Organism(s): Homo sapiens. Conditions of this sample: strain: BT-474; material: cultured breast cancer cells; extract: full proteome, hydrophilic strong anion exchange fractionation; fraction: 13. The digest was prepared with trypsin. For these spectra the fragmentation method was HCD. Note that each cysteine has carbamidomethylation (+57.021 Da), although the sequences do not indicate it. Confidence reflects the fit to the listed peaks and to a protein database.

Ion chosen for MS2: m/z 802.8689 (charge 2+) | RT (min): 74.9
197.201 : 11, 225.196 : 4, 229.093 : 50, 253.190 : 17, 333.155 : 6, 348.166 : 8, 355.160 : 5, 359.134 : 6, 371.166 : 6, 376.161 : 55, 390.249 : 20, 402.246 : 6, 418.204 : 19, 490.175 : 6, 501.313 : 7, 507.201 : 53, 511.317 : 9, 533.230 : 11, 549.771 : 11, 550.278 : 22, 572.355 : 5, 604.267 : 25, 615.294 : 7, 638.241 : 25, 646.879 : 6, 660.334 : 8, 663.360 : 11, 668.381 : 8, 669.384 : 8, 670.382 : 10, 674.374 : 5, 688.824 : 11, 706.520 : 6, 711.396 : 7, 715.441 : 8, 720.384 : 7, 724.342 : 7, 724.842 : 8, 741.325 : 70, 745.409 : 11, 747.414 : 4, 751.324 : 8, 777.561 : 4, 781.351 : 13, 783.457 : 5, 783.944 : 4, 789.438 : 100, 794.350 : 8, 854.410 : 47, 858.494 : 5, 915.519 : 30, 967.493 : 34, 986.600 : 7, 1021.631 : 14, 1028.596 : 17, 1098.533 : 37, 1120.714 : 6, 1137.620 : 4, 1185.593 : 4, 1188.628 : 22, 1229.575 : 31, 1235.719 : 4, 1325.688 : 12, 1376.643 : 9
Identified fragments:
229.09: b(2)
348.17: a(3)
359.13: b(3)-NH3
371.17: y(6) 2+
376.16: b(3)
418.20: y(3)
490.18: b(4)-NH3
507.20: b(4)
533.23: y(4)
549.77: y(9) 2+
604.27: y(5)
615.29: y(10) 2+
638.24: b(5)
688.82: y(11) 2+
724.34: y(12) 2+
724.84: y(12) 2+ 13C
741.33: y(6)
751.32: b(6)
794.35: p-NH3 2+
854.41: y(7)
967.49: y(8)
1098.53: y(9)
1229.58: y(10)
1376.64: y(11)
Top hit: [Carbamyl]-NAFMMLIHADQDR (very strong)
Modified residues: carbamylation on the N-terminus; Elemental formula: C67H105N21O21S2; Theoretical neutral mass: 1603.7235 Da; Mass error: -0.2 ppm; Share of listed intensity explained: 54%; Species: Homo sapiens; Precursor neutral mass: 1603.723 Da